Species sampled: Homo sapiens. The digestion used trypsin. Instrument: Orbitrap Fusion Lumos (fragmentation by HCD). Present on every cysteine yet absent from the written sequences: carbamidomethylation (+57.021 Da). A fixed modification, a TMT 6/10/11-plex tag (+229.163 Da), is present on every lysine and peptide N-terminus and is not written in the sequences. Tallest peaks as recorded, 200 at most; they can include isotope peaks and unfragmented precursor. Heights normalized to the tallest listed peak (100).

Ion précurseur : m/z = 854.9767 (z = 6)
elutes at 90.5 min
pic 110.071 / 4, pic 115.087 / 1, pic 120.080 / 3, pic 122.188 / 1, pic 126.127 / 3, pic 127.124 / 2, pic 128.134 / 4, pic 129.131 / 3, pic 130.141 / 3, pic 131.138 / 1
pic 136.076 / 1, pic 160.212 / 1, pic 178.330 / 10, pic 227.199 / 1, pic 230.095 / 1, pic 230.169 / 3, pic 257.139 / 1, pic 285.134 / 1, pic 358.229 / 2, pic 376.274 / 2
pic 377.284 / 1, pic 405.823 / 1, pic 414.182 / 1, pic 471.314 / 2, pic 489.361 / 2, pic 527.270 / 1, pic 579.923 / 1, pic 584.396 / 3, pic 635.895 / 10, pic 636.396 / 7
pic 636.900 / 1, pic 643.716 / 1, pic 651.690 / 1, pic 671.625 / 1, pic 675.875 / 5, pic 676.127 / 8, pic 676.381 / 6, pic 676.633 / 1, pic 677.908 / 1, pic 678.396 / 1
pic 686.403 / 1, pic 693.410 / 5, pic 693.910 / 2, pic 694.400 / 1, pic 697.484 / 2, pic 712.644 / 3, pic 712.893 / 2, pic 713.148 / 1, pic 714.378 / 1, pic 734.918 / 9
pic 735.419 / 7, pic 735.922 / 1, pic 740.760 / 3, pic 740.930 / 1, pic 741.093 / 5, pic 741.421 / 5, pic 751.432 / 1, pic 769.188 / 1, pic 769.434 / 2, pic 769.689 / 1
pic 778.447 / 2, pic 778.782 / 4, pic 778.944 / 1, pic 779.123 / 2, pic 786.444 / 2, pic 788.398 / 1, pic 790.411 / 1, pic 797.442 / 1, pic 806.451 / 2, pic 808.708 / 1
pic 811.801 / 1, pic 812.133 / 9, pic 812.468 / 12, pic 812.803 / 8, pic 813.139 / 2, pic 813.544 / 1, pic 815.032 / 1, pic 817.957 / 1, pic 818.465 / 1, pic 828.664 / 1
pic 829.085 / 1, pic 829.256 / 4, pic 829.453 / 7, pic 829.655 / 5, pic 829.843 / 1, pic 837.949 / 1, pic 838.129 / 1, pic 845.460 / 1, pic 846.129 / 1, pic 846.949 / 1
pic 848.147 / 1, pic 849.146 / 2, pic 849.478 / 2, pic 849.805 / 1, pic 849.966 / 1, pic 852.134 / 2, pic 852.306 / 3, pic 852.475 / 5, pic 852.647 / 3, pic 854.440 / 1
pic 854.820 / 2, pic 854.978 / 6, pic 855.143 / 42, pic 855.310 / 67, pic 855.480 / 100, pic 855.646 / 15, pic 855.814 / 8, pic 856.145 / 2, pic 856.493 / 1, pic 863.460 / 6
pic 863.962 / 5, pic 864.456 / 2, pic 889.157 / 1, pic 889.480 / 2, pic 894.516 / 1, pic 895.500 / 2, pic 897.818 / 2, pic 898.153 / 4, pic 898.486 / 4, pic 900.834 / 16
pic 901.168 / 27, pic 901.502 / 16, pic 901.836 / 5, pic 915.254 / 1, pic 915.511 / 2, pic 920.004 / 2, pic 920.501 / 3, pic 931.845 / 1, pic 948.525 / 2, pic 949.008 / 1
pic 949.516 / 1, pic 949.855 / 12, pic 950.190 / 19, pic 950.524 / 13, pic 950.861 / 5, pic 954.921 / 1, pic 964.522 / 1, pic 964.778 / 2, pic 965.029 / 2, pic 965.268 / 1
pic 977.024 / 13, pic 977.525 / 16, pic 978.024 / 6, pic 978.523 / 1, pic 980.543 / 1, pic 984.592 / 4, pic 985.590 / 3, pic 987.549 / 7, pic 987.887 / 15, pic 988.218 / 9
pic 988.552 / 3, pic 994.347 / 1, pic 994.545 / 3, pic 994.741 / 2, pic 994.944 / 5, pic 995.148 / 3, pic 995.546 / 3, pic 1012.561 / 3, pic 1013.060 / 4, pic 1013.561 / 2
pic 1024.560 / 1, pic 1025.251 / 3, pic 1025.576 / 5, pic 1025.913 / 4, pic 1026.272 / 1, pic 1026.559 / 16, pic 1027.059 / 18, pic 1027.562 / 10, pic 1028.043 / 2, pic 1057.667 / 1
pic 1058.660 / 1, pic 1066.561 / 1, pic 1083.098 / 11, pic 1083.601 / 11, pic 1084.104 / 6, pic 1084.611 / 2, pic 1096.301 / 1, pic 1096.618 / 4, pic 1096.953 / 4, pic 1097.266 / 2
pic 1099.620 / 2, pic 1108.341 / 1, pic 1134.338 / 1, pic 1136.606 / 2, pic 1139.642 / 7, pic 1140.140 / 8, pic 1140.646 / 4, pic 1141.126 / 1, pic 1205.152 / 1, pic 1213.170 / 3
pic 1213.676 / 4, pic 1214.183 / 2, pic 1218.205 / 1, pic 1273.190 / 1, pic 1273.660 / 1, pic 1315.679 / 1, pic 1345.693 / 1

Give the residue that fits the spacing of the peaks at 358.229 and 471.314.
They sit 113.085 apart, and that matches leucine or isoleucine (L/I) (residue mass 113.084).

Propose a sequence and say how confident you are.
QLLLTADDRVNPCIGGVILFHETLYQKADDGRPFPQVIK, probability 0.99

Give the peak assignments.
376.274 y1; 489.361 y2; 813.544 y5; 1057.667 y7; 635.895 y9²⁺; 693.410 y10²⁺; 786.444 y12²⁺; 643.716 y13³⁺; 686.403 y14³⁺; 740.760 y15³⁺; 778.447 y16³⁺; 812.133 y17³⁺; 900.834 y19³⁺; 949.855 y20³⁺; 987.549 y21³⁺; 1025.251 y22³⁺; 358.229 b1; 471.314 b2; 584.396 b3; 697.484 b4; 984.592 b7; 1099.620 b8; 677.908 b10²⁺; 734.918 b11²⁺; 863.460 b13²⁺; 920.004 b14²⁺; 948.525 b15²⁺; 977.024 b16²⁺; 1026.559 b17²⁺; 1083.098 b18²⁺; 1139.642 b19²⁺; 1213.170 b20²⁺; 897.818 b22³⁺; 1273.190 b21-NH3²⁺; 852.134 p-NH3⁶⁺; 854.978 p⁶⁺; 257.139 internal FH-CO; 285.134 internal FH; 110.071 immonium H; 120.080 immonium F; 136.076 immonium Y; 230.169 intact tag; 126.127 reporter ion; 127.124 reporter ion; 128.134 reporter ion; 129.131 reporter ion; 130.141 reporter ion; 131.138 reporter ion; 636.396 y9²⁺ 13C; 636.900 y9²⁺ 13C2; 693.910 y10²⁺ 13C; 735.419 b11²⁺ 13C; 735.922 b11²⁺ 13C2; 741.093 y15³⁺ 13C; 741.421 y15³⁺ 13C2; 778.782 y16³⁺ 13C; 779.123 y16³⁺ 13C2; 812.468 y17³⁺ 13C; 812.803 y17³⁺ 13C2; 813.139 y17³⁺ 13C3; 852.306 p-NH3⁶⁺ 13C; 852.475 p-NH3⁶⁺ 13C2; 852.647 p-NH3⁶⁺ 13C3; 863.962 b13²⁺ 13C; 864.456 b13²⁺ 13C2; 898.153 b22³⁺ 13C; 898.486 b22³⁺ 13C2; 901.168 y19³⁺ 13C; 901.502 y19³⁺ 13C2; 901.836 y19³⁺ 13C3; 920.501 b14²⁺ 13C; 950.190 y20³⁺ 13C; 950.524 y20³⁺ 13C2; 950.861 y20³⁺ 13C3; 977.525 b16²⁺ 13C; 978.024 b16²⁺ 13C2; 978.523 b16²⁺ 13C3; 985.590 b7 13C; 987.887 y21³⁺ 13C; 988.218 y21³⁺ 13C2; 988.552 y21³⁺ 13C3; 1027.059 b17²⁺ 13C; 1027.562 b17²⁺ 13C2; 1083.601 b18²⁺ 13C; 1084.104 b18²⁺ 13C2; 1084.611 b18²⁺ 13C3; 1140.140 b19²⁺ 13C; 1140.646 b19²⁺ 13C2; 1213.676 b20²⁺ 13C; 1214.183 b20²⁺ 13C2

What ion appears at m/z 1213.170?
The peak at m/z 1213.170 belongs to b20²⁺, i.e. the first 20 residues (QLLLTADDRVNPCIGGVILF), charge 2+.

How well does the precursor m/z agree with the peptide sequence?
Theory gives m/z 854.9773; the error is then -0.7 ppm.